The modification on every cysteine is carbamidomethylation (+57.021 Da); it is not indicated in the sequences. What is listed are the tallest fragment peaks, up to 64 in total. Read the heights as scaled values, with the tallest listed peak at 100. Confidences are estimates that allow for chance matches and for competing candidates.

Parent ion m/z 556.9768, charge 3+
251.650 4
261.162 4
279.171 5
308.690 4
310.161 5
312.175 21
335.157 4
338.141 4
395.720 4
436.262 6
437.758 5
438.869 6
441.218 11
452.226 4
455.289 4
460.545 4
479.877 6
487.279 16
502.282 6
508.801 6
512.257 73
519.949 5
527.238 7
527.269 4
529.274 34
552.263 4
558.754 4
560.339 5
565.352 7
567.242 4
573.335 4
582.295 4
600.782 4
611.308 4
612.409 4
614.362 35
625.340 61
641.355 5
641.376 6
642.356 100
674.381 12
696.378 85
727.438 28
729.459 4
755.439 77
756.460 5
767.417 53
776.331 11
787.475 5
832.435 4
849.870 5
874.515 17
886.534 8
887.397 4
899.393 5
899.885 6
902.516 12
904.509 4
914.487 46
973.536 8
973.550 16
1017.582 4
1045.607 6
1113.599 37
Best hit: DRTGVLIFAALAEHR
P(correct): 99%
Error: -1.3 ppm; Intensity explained: 69%; Bond coverage: 9 of 14; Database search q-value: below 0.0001; Protein: Repair PSII-family membrane protein (CCNA_03570, A0A0H3CFA7); Position in protein: 142-156; Species: Caulobacter vibrioides; Neutral mass: 1667.909 Da; Order not shown by the fragments: D1-V5, H14-R15
Peak annotations: 261.162 IF internal; 312.175 y2; 441.218 y3; 487.279 b9(2+); 512.257 y4; 529.274 b5; 614.362 a6; 625.340 y5; 642.356 b6; 696.378 y6; 755.439 b7; 767.417 y7; 874.515 a8; 902.516 b8; 914.487 y8; 973.550 b9

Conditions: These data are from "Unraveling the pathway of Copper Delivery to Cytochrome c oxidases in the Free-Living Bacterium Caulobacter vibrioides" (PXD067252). This one is from Caulobacter vibrioides NA1000. Sample conditions: strain: NA1000; material: whole cells. Proteins were proteolysed with trypsin. Acquisition instrument: timsTOF Pro.